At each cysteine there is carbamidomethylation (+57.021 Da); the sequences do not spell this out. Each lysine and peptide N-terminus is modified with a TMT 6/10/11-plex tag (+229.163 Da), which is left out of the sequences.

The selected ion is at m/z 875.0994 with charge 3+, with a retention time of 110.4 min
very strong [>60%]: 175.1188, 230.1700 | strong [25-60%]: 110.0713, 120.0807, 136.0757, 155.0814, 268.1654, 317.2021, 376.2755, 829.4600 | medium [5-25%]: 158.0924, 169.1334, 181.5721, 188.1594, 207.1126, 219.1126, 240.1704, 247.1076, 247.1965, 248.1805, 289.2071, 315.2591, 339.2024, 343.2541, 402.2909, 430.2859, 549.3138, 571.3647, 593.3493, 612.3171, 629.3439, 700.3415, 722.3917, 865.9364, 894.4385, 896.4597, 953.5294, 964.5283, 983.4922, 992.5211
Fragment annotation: y1+ +R (175.1188), y5+ (700.3415), y7+ +PV (896.4597), y8+ +S (983.4922), b1+ +S (317.2021), b2+ +I (430.2859), b3+ +Y (593.3493), b4+ +E (722.3917), b6+ +GD (894.4385), y1-NH3+ (158.0924), a1+ (289.2071), a2+ (402.2909), F immonium (120.0807), Y immonium (136.0757), whole tag (230.1700)
Peptide: SIYEGDNSFRELSPVSFQYR
Certainty: probable
Other contenders: none close
Modifications: only the fixed ones | Calculated monoisotopic mass: 2622.2917 Da | Precursor mass error: -5.8 ppm | Explained intensity: 53% | Bond coverage: 9 of 19

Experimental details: Sample species: Mus musculus. Sample conditions: strain: C57BL/6J background; material: hippocampus; time: postnatal day 20; extract: total proteome (phospho-enrichment flow-through), high-pH reversed-phase fraction; tmt mix: 5 control and 5 Ndr1/2 double knockout hippocampi; fraction: high-pH fraction 4. Protein digestion was performed with trypsin. Mass spectrometer: Orbitrap Eclipse. Fragmentation method: HCD.